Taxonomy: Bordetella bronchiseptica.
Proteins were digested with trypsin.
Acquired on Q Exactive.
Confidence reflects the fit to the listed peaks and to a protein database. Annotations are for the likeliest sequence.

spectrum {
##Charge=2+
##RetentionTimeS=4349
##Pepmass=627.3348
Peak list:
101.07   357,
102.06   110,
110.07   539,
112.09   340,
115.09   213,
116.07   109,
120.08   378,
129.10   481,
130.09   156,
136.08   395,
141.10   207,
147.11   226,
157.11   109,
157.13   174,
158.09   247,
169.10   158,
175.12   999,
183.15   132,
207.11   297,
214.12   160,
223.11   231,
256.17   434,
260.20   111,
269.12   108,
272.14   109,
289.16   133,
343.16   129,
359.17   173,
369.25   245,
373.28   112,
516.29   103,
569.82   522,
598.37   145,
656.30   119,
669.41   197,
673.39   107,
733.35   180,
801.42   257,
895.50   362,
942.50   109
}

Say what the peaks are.
E immonium: 102.06
R-NH3 immonium: 112.09
y1-H2O: 157.11
y1-NH3: 158.09
y1: 175.12
y2-NH3: 272.14
y2: 289.16
b3: 359.17
y10++: 569.82
y5: 598.37
b6: 656.30
y6: 669.41
y8: 895.50

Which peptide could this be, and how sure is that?
DSRPEAPVLNR
ID confidence: 0.99